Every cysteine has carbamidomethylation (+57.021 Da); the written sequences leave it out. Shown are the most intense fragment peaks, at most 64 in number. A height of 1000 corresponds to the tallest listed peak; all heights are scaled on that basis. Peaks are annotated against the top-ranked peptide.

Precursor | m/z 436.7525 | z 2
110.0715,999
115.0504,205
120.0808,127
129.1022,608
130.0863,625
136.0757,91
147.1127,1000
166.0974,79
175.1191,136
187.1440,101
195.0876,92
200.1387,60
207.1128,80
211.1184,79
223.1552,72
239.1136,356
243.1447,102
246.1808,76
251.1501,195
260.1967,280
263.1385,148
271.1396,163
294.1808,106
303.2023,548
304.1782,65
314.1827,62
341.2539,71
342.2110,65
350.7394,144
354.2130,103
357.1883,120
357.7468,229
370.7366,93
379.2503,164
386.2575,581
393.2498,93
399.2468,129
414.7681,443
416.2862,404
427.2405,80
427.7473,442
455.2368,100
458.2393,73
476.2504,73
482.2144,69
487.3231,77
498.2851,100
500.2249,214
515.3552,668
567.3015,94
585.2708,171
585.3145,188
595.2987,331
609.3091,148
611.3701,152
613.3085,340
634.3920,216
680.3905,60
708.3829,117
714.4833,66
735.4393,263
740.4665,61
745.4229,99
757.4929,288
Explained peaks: 147.1127 is y1; 260.1967 is y2; 487.3231 is y5; 634.3920 is y6; 735.4393 is y7; 239.1136 is b2; 500.2249 is b5; 613.3085 is b6; 129.1022 is y1-H2O; 130.0863 is y1-NH3; 482.2144 is b5-H2O; 595.2987 is b6-H2O; 708.3829 is b7-H2O; 211.1184 is a2; 585.3145 is a6; 427.7473 is prec-H2O++; 115.0504 is internal GG; 110.0715 is imm. H; 120.0808 is imm. F
Candidates:
* HTFGGIIK (confidence 0.99)
Calculated monoisotopic mass: 871.4916 Da
Matched intensity: 48%
Backbone bonds with an ion: 6 of 7
Protein: TPR-containing nuclear phosphoprotein that regulates K( ) uptake (A0A0F7SEY4)
Residues: 402-409

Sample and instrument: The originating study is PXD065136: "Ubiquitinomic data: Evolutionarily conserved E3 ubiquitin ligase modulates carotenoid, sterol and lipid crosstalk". Biological source: Phaffia rhodozyma. Proteolysis: trypsin. The measurements used Q Exactive HF-X as the mass spectrometer and HCD for fragmentation.